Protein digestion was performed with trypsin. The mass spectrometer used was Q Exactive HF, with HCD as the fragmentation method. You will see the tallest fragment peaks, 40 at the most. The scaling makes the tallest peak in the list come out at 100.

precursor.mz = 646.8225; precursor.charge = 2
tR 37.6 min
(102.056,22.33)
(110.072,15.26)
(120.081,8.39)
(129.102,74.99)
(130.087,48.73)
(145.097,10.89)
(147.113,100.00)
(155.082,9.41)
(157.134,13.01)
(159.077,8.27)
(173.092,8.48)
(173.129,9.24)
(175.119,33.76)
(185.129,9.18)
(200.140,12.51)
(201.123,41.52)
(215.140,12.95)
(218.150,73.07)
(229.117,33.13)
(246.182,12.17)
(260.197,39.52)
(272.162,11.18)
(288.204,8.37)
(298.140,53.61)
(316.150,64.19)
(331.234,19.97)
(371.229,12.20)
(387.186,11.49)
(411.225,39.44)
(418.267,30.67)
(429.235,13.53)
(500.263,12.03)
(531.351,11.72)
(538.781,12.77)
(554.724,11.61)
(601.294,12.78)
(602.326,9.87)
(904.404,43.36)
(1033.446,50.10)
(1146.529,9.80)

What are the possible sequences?
TDRIDSTDELK (confident, 99%)

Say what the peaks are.
immonium E: 102.056
y1-H2O: 129.102
y1-NH3: 130.087
y1: 147.113
y2: 260.197
internal IDS-H2O: 298.140
internal IDS: 316.150
y3-H2O: 371.229
y9(2+): 538.781
b5: 601.294
b8: 904.404
b9: 1033.446
b10: 1146.529

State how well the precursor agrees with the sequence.
Expected m/z 646.8201; deviation +3.8 ppm.

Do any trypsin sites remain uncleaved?
The enzyme failed to cut after R3, giving a count of 1.

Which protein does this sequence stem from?
Methyltransferase domain-containing protein (metl-13, Q17539, Caenorhabditis elegans), residues 224 to 234.

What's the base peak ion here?
Assignment for m/z 147.113: y1, i.e. the last residue (K), charge 1+.